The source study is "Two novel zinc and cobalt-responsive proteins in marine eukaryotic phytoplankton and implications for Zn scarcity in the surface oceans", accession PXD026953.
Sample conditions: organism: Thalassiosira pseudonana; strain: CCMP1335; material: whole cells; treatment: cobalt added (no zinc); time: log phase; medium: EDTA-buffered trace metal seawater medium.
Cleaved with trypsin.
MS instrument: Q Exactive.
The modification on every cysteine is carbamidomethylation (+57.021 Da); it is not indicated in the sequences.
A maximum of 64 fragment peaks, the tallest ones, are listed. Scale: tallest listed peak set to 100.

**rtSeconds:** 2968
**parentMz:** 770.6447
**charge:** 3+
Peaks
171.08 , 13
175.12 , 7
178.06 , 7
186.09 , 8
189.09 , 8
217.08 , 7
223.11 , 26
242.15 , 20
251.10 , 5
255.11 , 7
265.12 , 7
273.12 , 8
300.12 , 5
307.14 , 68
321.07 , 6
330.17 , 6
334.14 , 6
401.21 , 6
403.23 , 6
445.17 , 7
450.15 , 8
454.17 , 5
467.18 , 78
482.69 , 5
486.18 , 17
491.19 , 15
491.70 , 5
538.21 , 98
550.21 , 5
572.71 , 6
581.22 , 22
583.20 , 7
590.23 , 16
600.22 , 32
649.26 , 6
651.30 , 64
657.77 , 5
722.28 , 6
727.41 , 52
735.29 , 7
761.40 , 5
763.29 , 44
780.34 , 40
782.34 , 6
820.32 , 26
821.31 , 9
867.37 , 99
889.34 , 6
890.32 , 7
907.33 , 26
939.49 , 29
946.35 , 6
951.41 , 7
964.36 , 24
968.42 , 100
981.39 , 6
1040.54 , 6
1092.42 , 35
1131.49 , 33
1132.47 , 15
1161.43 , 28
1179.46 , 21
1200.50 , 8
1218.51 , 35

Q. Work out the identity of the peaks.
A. 171.08 internal-ST-H2O, 186.09 internal-GQ, 189.09 internal-ST, 217.08 internal-SE, 223.11 internal-SY-CO, 251.10 internal-SY, 255.11 internal-SGQ-H2O, 265.12 internal-YT, 273.12 internal-SGQ, 307.14 y2, 321.07 internal-CC, 330.17 internal-SEL, 401.21 internal-SELA, 445.17 b8-H2O 2+, 450.15 y3-NH3, 454.17 b8 2+, 467.18 y3, 482.69 b9 2+, 486.18 b4, 538.21 y4, 581.22 b11-H2O 2+, 583.20 b5-NH3, 590.23 b11 2+, 600.22 b5, 651.30 y5, 722.28 b13 2+, 735.29 a6, 763.29 b6, 780.34 y6, 820.32 b7, 821.31 b15-H2O 2+, 867.37 y7, 889.34 b8-H2O, 890.32 b8-NH3, 907.33 b8, 946.35 b9-H2O, 964.36 b9, 968.42 y8, 1092.42 b10, 1131.49 y9, 1161.43 b11-H2O, 1179.46 b11, 1200.50 y10-H2O, 1218.51 y10

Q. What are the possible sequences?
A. CSTHNYGSGQSYTSELACCK
Confidence: confident, 99%

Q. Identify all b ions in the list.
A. b4, b5, b6, b7, b8, b9, b10, b11 and b13.